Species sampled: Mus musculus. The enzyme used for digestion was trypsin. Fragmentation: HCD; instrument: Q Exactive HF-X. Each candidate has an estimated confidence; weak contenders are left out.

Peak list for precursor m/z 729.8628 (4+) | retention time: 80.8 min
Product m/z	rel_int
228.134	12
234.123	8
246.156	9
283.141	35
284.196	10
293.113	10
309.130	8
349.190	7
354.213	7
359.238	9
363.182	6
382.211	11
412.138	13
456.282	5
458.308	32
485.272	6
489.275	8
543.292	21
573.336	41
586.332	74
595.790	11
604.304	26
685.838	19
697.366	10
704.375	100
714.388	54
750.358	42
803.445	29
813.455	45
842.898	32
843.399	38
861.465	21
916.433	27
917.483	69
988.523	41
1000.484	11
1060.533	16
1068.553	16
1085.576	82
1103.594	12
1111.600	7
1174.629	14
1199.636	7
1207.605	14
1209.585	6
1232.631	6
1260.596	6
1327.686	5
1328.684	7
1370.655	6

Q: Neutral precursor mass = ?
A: Evaluating 4 × (m/z − 1.00728) gives 2915.422 Da.

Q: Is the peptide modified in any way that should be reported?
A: No, none.

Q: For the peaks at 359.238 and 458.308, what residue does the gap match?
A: The gap equals 99.070 and corresponds to valine (V), which has a residue mass of 99.068.

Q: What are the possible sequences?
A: GHNCPKPVLNFYEANFPANVMDVIAR
Confidence: 0.99
Next best: n/a

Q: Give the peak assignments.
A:
* 228.134 = int LN
* 246.156 = y2
* 283.141 = int PAN
* 284.196 = int VIA
* 293.113 = int YE
* 309.130 = b3
* 359.238 = y3
* 382.211 = int PANV
* 412.138 = b4
* 458.308 = y4
* 543.292 = y10²⁺
* 573.336 = y5
* 595.790 = b11-NH3²⁺
* 604.304 = b11²⁺
* 685.838 = b12²⁺
* 704.375 = y6
* 750.358 = b13²⁺
* 803.445 = y7
* 842.898 = b15²⁺
* 843.399 = b15²⁺ 13C
* 916.433 = b16²⁺
* 917.483 = y8
* 988.523 = y9
* 1000.484 = b18²⁺
* 1060.533 = b10
* 1068.553 = y10-NH3
* 1085.576 = y10
* 1207.605 = b11
* 1328.684 = y12-H2O
* 1370.655 = b12